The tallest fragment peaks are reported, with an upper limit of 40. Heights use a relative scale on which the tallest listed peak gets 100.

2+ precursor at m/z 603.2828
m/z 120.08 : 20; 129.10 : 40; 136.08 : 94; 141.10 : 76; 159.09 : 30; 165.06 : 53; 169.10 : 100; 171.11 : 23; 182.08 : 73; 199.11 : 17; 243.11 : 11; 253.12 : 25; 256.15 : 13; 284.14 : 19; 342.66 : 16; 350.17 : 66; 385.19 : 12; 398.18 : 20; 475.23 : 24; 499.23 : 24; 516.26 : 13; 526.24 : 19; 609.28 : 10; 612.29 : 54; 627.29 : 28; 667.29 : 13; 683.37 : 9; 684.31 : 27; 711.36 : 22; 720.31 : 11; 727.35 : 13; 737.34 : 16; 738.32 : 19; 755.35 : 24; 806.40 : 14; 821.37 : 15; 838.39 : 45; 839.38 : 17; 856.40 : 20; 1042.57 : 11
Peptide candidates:
* TPWNQGATPAY - 99%
PTMs: none
Explained intensity: 74%
Precursor neutral mass: 1204.551 Da
Residues whose order the peaks leave open: T1-P2
Peak annotations: 136.08 (imm(Y)), 141.10 (int. PA-CO), 159.09 (imm(W)), 169.10 (int. PA), 171.11 (a2), 182.08 (y1), 199.11 (b2), 243.11 (int. NQ), 253.12 (y2), 256.15 (int. PW-CO), 284.14 (int. PW), 350.17 (y3), 385.19 (b3), 398.18 (int. PWN), 499.23 (b4), 526.24 (int. PWNQ), 609.28 (b5-H2O), 627.29 (b5), 667.29 (b6-NH3), 684.31 (b6), 727.35 (a7), 737.34 (b7-H2O), 738.32 (b7-NH3), 755.35 (b7), 838.39 (b8-H2O), 839.38 (b8-NH3), 856.40 (b8)

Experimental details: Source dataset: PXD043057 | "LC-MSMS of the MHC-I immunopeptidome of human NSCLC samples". The analysed material came from Homo sapiens. Experimental condition: material: lung tumor tissue; clinical group: non-small cell lung carcinoma; extract: MHC class I immunoprecipitation (W6/32), eluted peptides. The analysis was done without digesting the sample with a protease. What were the spectra measured on? orbitrap.